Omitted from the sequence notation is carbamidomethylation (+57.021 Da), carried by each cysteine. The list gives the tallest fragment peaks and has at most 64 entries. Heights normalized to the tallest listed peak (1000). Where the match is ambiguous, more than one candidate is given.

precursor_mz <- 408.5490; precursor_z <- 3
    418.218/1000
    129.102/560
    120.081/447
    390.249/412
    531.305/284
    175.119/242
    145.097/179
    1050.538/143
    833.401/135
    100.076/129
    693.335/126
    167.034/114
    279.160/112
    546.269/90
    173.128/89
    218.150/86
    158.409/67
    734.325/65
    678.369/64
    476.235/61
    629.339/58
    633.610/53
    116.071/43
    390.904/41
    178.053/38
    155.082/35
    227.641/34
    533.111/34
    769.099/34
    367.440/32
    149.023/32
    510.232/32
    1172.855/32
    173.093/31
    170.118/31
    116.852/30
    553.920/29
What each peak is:
120.081	imm. F
175.119	y1
418.218	y3
531.305	y4
546.269	b5
629.339	b6-CH4SO
678.369	y5
693.335	b6
Candidate: M[Oxidation]KNVGFIGWR
Conf.: strong
Could also be: none close
Elemental formula: C56H86N16O13S | Theoretical neutral mass: 1222.6281 Da | Mass error: -2.4 ppm | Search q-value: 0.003 | Source protein: Aspartate-semialdehyde dehydrogenase (asd, P0A9R0) | Protein's organism: Escherichia coli | Residues whose order the peaks leave open: M1-G5, G8-W9

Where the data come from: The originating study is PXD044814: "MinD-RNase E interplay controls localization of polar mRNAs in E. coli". The sample under study is from Escherichia coli. Experimental condition: strain: chi1488 (minicell-producing); material: minicells (cell poles); extract: anti-GFP pull-down of MS2-GFP-bound RNA, on-bead tryptic digest. Digestion was done with trypsin. The spectra were recorded on Q Exactive Plus. Processing: isotope clusters collapsed and converted to charge 1; other peaks left as measured.